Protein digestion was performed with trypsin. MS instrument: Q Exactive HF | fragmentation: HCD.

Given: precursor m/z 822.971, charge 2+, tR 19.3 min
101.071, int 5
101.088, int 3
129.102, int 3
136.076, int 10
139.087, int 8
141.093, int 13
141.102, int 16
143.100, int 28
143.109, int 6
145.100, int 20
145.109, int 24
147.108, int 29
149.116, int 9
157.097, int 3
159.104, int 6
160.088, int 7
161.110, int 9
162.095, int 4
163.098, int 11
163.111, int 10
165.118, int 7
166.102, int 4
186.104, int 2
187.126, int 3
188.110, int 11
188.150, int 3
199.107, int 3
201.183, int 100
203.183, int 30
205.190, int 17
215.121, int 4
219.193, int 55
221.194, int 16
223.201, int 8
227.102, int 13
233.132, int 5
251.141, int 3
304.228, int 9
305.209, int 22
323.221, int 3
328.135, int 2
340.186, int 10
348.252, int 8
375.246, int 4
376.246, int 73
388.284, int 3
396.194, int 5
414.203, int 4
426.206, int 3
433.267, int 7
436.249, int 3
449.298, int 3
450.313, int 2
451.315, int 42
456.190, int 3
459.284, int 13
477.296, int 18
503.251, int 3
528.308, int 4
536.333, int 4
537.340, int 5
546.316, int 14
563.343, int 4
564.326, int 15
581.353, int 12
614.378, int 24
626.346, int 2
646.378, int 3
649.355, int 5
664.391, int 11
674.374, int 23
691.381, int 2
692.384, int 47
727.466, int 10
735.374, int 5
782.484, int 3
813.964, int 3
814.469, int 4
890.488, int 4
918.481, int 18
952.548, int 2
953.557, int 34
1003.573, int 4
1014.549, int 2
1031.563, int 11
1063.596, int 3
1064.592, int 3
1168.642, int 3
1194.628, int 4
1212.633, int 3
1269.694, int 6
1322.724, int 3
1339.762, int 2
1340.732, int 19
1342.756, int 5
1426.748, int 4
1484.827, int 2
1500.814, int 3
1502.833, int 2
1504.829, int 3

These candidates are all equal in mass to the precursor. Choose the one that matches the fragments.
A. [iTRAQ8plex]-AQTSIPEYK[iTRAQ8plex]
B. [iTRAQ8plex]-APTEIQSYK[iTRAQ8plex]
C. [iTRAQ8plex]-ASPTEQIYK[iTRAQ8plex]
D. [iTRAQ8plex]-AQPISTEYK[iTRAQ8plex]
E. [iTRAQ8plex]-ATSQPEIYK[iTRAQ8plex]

E, [iTRAQ8plex]-ATSQPEIYK[iTRAQ8plex]. For the b and y ions, the match counts are 8 for A, 6 for B, 8 for C, 6 for D and 13 for E.

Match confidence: 0.99
Interpreted peaks: 101.07 imm(Q) | 136.08 imm(Y) | 305.21 cleaved tag | 340.19 internal PEI | 348.25 a1 | 376.25 b1 | 449.30 a2 | 451.32 y1 | 459.28 b2-H2O | 477.30 b2 | 503.25 internal PEIY | 536.33 a3 | 546.32 b3-H2O | 564.33 b3 | 614.38 y2 | 626.35 y8-H2O^2 | 664.39 a4 | 674.37 b4-H2O | 692.38 b4 | 727.47 y3 | 813.96 precursor-H2O^2 | 814.47 precursor-H2O^2 isotope | 890.49 a6 | 918.48 b6 | 953.56 y5 | 1003.57 a7 | 1031.56 b7 | 1063.60 y6-H2O | 1064.59 y6-NH3 | 1168.64 y7 | 1194.63 b8 | 1269.69 y8